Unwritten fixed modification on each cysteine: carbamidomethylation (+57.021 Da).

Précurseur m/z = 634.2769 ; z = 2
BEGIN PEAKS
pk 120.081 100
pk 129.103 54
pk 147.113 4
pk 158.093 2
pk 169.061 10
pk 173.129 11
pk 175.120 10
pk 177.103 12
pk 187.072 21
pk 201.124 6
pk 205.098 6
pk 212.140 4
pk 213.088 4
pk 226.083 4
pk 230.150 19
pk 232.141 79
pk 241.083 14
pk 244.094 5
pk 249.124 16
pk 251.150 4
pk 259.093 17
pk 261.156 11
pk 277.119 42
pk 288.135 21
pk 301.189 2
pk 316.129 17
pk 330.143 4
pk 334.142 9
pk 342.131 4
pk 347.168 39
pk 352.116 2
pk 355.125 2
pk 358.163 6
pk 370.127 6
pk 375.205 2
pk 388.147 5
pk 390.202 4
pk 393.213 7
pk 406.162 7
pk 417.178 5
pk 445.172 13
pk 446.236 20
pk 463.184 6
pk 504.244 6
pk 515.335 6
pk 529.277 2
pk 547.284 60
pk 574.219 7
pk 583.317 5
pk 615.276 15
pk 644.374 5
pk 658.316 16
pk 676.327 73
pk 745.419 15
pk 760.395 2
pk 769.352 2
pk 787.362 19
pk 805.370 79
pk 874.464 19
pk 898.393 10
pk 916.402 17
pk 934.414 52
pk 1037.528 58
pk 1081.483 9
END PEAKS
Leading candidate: EGFEEETVDGR
How sure: 99%
Mods: none
Formula: C52H78N14O23
Explained intensity: 71%
Bonds covered: 9 of 10
Source protein: Cellular retinoic acid-binding protein 1 (CRABP1, P29762)
Organism: Homo sapiens
Observed mass: 1266.539 Da
What each peak is: imm(F) (120.081); y1-NH3+ (158.093); b2-H2O+ (169.061); int. TV-CO (173.129); y1+ (175.120); int. GF-CO (177.103); b2+ (187.072); int. TV (201.124); int. GF (205.098); y2+ (232.141); int. EE-H2O (241.083); int. FE-CO (249.124); int. EE (259.093); int. FE (277.119); b3-H2O+ (316.129); y3-NH3+ (330.143); b3+ (334.142); y3+ (347.168); int. FEE (406.162); b4-H2O+ (445.172); y4+ (446.236); b4+ (463.184); y5-H2O+ (529.277); y5+ (547.284); b5-H2O+ (574.219); y6-H2O+ (658.316); y6+ (676.327); y7-H2O+ (787.362); y7+ (805.370); y8-H2O+ (916.402); y8+ (934.414); y9+ (1081.483)

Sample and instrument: Material from Homo sapiens was analysed. Ions fragmented via HCD.